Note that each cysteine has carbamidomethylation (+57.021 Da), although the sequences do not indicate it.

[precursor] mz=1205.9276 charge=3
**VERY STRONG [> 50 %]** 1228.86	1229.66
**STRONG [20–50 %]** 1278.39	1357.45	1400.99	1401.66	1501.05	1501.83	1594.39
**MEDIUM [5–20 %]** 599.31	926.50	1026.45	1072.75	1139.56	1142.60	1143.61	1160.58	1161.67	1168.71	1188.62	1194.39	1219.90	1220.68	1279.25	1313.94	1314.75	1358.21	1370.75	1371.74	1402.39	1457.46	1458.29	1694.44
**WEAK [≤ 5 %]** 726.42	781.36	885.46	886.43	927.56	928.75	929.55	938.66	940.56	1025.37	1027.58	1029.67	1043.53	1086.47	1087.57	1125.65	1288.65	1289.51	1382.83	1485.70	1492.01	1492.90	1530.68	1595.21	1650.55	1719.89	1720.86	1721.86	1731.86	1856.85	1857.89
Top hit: QTSLWSLSSAVPSQSSIHSFDSDLESLCNALLK(+8.01), probability 99%
Modifications: a heavy SILAC label on K33
Chemical formula: C150[13C]6H247N39[15N]2O55S
Theoretical neutral mass: 3614.7654 Da
Mass error: -1.2 ppm
Matched intensity: 54%
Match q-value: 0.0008
Source protein: Nuclear pore complex protein Nup214 (NUP214, P35658)
Residues: 890-922
Species: Homo sapiens
Residues the ladder does not order: Q1-S3, L4-W5, P12-Q14, S15-I17, S19-F20, S22-D23, L24-E25, S26-L27, C28-K33
Assignments:
599.31  b(5)-17
726.42  y(6)
885.46  b(8)-18
886.43  b(8)-17
926.50  y(8)
927.56  y(8) 13C
1043.53  b(10)-18
1072.75  y(19)^2
1142.60  b(11)-18
1160.58  b(11)
1161.67  b(11) 13C
1168.71  y(10)
1219.90  y(22)-18^2 or y(22)-17^2
1228.86  y(22)^2
1278.39  y(23)^2
1313.94  y(24)^2
1357.45  y(25)^2
1370.75  y(12)
1371.74  y(12) 13C
1400.99  y(26)^2
1457.46  y(27)^2
1485.70  y(13)
1501.05  y(28)^2
1650.55  y(30)^2
1719.89  y(15)
1856.85  y(16)
1857.89  y(16) 13C

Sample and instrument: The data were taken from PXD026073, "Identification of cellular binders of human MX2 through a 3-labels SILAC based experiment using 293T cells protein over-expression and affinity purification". Sample from Homo sapiens. Enzyme used for proteolysis: trypsin. MS/MS acquired on LTQ Orbitrap Velos. Fragments were measured at unit resolution, so match them within 0.5 m/z.